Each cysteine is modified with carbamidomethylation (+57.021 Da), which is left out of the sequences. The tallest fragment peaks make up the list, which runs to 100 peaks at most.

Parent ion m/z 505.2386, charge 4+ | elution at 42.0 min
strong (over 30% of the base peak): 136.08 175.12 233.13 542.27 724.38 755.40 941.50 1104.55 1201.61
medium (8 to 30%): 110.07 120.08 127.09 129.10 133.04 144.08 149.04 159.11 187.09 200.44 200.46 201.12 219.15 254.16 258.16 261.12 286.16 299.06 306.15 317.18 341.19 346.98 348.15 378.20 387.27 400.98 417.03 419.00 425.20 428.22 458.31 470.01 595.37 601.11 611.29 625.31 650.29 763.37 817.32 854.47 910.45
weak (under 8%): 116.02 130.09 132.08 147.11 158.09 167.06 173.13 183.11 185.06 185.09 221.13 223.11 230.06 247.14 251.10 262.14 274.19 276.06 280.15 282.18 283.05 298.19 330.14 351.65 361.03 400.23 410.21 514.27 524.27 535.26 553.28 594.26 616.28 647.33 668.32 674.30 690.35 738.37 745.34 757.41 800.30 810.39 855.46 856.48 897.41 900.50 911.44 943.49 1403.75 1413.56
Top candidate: RPSSNCDPYSVCHALVR
Match confidence: 99%
Monoisotopic mass: 2016.9258 Da; Error: -0.3 ppm; Bond coverage: 15 of 16; Protein's organism: Apis mellifera
Interpreted peaks: y1+ = 175.12, y2+ = 274.19, y3+ = 387.27, y4+ = 458.31, y5+ = 595.37, y5++ = 298.19, y6+ = 755.40, y6++ = 378.20, y7+ = 854.47, y8+ = 941.50, y9+ = 1104.55, y10+ = 1201.61, b2+ = 254.16, b3+ = 341.19, b4+ = 428.22, b5+ = 542.27, b6++ = 351.65, b7+ = 817.32, y1-NH3+ = 158.09, y6-NH3+ = 738.37, b4-H2O+ = 410.21, b7-NH3+ = 800.30, a4+ = 400.23, a5+ = 514.27, internal PS = 185.09, internal YS-CO = 223.11, internal PY-CO = 233.13, internal YS = 251.10, internal PY = 261.12, internal CD = 276.06, internal PYS-H2O = 330.14, internal PYS = 348.15, immonium H = 110.07, immonium C(cam) = 133.04, immonium Y = 136.08

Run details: Origin (species): Apis mellifera. Protease: trypsin. Recorded on Q Exactive.